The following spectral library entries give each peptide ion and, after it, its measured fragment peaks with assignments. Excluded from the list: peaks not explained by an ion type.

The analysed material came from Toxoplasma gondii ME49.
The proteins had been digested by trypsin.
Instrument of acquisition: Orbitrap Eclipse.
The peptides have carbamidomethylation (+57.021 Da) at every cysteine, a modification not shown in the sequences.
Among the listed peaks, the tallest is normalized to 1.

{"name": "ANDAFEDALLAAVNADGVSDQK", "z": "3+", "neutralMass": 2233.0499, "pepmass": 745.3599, "peaks": [[120.081,0.254,"imm F"],[129.102,0.163,"y1-H2O"],[143.118,0.148,"internal AV-CO"],[158.092,0.109,"a2"],[171.113,0.088,"internal AV"],[185.128,0.077,"internal AL"],[186.087,0.223,"b2"],[187.070,0.073,"internal DA"],[275.172,0.191,"y2"],[301.115,0.312,"b3"],[355.124,0.075,"b4-NH3"],[372.151,0.074,"b4"],[390.199,0.135,"y3"],[477.231,0.452,"y4"],[633.320,0.537,"y6"],[748.349,0.518,"y7"],[817.293,0.117,"b8-NH3"],[819.392,0.428,"y8"],[834.325,0.155,"b8"],[916.403,0.132,"y9-NH3"],[930.393,0.183,"b9-NH3"],[933.429,1.000,"y9"],[947.412,0.513,"b9"],[1032.501,0.345,"y10"],[1103.537,0.375,"y11"],[1131.524,0.108,"b11"],[1156.563,0.086,"y12-H2O"],[1174.577,0.449,"y12"],[1287.667,0.089,"y13"]]}
Probability correct: 0.99